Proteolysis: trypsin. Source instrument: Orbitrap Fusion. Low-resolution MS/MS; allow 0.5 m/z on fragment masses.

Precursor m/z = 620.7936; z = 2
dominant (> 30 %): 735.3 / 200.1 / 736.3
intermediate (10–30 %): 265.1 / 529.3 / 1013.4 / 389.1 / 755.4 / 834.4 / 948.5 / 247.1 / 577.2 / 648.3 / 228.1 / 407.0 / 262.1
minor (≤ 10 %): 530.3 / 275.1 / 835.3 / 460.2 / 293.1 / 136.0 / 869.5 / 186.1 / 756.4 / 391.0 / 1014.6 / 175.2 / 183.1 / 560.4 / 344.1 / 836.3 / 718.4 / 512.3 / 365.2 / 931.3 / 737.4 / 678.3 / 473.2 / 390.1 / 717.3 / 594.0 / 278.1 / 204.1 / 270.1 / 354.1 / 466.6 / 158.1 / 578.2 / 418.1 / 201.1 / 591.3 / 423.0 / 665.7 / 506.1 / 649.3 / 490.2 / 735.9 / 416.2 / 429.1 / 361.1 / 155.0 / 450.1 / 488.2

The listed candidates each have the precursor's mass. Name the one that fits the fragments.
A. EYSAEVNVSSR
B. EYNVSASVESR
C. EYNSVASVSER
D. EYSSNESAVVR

Which one? B, EYNVSASVESR.

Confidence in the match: 0.99
Identified fragments: 136.0 [imm Y]; 158.1 [y1-NH3]; 175.2 [y1]; 262.1 [y2]; 265.1 [a2]; 275.1 [b2-H2O]; 293.1 [b2]; 389.1 [b3-H2O]; 391.0 [y3]; 407.0 [b3]; 473.2 [y4-NH3]; 488.2 [b4-H2O]; 490.2 [y4]; 506.1 [b4]; 577.2 [y5]; 578.2 [y5 isotope]; 648.3 [y6]; 649.3 [y6 isotope]; 717.3 [y7-H2O]; 718.4 [y7-NH3]; 735.3 [y7]; 834.4 [y8]; 835.3 [y8 isotope]; 948.5 [y9]